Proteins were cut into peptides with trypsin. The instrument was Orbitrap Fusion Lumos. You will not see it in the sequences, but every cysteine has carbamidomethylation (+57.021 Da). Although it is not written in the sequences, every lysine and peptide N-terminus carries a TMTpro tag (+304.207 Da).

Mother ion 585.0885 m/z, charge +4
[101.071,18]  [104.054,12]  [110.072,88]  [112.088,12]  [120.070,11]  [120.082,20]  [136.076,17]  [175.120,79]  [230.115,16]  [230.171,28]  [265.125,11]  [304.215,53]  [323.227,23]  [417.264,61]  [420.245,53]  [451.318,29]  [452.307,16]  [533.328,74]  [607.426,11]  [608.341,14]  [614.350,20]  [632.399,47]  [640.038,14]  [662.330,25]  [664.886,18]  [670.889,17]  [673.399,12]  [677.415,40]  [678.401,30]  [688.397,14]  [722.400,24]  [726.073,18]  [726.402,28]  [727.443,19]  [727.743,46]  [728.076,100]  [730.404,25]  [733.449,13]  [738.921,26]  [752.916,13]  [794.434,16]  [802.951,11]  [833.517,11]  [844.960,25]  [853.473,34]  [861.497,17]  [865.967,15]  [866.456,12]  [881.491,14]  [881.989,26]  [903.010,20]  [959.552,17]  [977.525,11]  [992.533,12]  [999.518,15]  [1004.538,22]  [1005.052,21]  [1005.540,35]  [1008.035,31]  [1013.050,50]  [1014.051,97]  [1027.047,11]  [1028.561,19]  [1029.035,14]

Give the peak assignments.
y(1) at 175.120 | y(2) at 607.426 | y(2)++ at 304.215 | y(4) at 833.517 | y(4)++ at 417.264 | y(8)++ at 673.399 | y(9)++ at 738.921 | y(10)++ at 802.951 | y(11)++ at 853.473 | y(12)++ at 903.010 | y(13)++ at 959.552 | y(13)+++ at 640.038 | b(1) at 420.245 | b(2) at 533.328 | b(3) at 632.399 | b(4) at 733.449 | b(5) at 861.497 | b(6) at 992.533 | b(9)++ at 688.397 | b(10)++ at 752.916 | b(12)++ at 865.967 | y(7)-NH3++ at 608.341 | y(8)-NH3++ at 664.886 | y(9)-NH3++ at 730.404 | y(10)-NH3++ at 794.434 | y(11)-NH3++ at 844.960 | internal-TQ at 230.115 | Imm-Q at 101.071 | Imm-M at 104.054 | Imm-R-NH3 at 112.088

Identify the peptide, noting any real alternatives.
DLVTQMINREPEKR
Estimated confidence: 99%

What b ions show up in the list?
b1, b2, b3, b4, b5, b6, b9, b10 and b12.